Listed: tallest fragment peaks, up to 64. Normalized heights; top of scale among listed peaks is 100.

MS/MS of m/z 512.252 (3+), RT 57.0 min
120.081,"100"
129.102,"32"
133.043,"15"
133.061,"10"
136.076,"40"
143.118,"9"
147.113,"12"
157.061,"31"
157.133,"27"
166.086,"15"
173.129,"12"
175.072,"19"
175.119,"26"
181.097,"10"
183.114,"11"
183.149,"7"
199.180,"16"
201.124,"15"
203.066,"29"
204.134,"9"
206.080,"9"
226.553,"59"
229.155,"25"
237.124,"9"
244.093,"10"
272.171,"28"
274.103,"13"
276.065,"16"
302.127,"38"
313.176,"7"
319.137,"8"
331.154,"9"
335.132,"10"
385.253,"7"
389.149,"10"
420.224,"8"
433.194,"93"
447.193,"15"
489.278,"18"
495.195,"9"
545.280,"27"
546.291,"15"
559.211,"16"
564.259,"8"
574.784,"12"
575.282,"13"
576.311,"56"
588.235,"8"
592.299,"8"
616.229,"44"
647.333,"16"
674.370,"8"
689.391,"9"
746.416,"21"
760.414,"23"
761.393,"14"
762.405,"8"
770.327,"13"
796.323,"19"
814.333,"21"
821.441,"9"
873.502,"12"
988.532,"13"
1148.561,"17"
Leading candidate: SDAIC[Carbamidomethyl]DLLENKEK (confidence 0.90)
Calculated monoisotopic mass: 1533.7345 Da | Cleavages seen: 8 of 12 | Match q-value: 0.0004 | Protein: Glycosyl transferase family 1 (CBS1_00240, A0ABX5QPF0) | Position in protein: 360-372 | Taxon: Fervidobacterium changbaicum | Peptide ends: one end was not made by the enzyme | Order not shown by the fragments: S1-D2, E9-E12
Explained peaks: y1-H2O 129.102; b2 203.066; y6 760.414; a2 175.072; y9 1148.561; y5 647.333; immonium C(cam) 133.043; b3 274.103; y8 988.532; y9 2+ isotope 575.282; y1 147.113; y9 2+ 574.784; y7 873.502

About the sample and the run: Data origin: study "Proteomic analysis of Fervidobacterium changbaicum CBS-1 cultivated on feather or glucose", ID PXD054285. The origin of the sample is Fervidobacterium changbaicum. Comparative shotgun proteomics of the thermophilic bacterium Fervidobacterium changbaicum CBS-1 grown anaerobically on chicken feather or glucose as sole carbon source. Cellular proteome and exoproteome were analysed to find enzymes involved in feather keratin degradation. Sample conditions: strain: CBS-1; genome: CP026721. The protease here was trypsin. The spectra were recorded on Orbitrap Exploris 480.